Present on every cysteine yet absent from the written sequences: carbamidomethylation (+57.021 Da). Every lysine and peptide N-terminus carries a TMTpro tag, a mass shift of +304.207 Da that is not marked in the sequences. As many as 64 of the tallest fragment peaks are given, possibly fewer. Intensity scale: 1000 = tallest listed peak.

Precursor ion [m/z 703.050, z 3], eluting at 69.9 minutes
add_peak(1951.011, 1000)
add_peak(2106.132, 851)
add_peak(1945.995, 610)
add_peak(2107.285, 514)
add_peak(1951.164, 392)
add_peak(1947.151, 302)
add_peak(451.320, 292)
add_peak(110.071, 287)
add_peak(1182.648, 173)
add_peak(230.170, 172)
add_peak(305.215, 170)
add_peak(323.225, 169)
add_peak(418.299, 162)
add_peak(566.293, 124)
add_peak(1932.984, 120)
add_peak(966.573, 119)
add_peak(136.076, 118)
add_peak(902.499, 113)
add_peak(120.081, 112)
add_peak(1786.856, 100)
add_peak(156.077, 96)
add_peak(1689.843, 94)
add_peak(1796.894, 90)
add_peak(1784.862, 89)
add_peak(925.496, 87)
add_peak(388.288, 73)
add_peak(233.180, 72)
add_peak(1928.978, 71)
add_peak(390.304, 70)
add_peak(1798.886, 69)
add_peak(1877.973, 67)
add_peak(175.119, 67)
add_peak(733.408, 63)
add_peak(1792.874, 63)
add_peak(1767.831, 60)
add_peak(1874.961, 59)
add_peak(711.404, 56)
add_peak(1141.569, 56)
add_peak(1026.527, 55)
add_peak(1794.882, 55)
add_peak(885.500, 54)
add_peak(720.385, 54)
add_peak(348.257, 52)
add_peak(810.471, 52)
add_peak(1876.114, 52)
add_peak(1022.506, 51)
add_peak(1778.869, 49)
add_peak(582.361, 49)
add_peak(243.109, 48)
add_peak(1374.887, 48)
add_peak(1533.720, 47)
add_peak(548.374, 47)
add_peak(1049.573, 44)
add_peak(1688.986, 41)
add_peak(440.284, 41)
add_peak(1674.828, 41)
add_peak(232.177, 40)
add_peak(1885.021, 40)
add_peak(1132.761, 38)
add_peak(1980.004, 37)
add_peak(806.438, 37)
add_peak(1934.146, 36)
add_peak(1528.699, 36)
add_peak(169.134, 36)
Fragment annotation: 451.320 is y(1) | 582.361 is y(2) | 711.404 is y(3) | 966.573 is y(5) | 1182.648 is y(7) | 1689.843 is y(12) | 418.299 is b(1) | 810.471 is b(5) | 925.496 is b(6) | 1141.569 is b(8) | 390.304 is a(1) | 120.081 is imm. F | 305.215 is whole tag
Peptide candidates:
- LGFTSDTDRVEMK - 99%
Matched intensity: 18%; Cleavages seen: 7 of 12; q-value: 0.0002; Protein: Ankyrin 1 (Ank1, A0A8I5ZJ94); Protein positions: 1435-1447; Precursor neutral mass: 2106.128 Da; Stretches of unproven order: G2-S5, T7-D8, R9-V10

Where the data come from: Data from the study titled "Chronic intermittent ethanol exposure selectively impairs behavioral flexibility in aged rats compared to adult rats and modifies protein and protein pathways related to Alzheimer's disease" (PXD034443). Taxonomy: Rattus norvegicus. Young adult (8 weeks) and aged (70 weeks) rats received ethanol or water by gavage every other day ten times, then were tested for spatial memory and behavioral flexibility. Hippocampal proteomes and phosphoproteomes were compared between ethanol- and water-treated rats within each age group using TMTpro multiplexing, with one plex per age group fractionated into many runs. The sample: material: hippocampus; time: young adult (8 weeks old at start); tmt mix: ethanol gavage and water gavage rats; fraction: 5. Digestion of the proteins employed trypsin. The mass spectrometer used for acquisition was Q Exactive HF.